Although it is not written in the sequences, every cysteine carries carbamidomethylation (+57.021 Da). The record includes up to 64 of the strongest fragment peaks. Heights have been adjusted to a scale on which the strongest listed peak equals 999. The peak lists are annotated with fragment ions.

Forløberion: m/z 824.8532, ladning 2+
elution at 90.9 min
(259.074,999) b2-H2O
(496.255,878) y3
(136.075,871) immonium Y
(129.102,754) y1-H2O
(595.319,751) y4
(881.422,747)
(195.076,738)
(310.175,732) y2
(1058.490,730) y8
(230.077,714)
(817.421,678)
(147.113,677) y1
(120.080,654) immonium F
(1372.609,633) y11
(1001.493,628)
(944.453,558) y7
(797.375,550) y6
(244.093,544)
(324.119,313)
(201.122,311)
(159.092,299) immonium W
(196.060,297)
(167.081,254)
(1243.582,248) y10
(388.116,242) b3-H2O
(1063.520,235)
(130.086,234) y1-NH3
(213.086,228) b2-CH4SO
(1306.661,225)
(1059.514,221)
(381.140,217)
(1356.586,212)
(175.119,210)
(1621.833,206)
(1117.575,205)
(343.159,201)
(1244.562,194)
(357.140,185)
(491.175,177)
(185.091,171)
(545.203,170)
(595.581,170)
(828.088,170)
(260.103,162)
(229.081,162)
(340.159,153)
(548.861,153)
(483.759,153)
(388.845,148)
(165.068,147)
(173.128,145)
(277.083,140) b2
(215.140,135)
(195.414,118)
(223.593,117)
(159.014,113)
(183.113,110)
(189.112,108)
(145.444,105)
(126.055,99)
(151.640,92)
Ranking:
1. EM[+15.9949]EGQNFSDVWYK, 99%
Mods: oxidation on M2
Molecular formula: C73H101N17O25S
Calculated mass: 1647.6875 Da
Precursor mass error: +2.6 ppm
Matched intensity: 49%
Cleavages seen: 9 of 12
Residues whose order the peaks leave open: E1-M2, G4-Q5, S8-D9

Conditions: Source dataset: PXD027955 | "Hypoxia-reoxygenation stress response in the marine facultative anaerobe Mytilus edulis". Taxonomy: Mytilus edulis. Conditions of this sample: material: digestive gland mitochondria; extract: phosphoprotein enrichment; treatment: normoxic control. enzyme=trypsin. Instrument used: Q Exactive.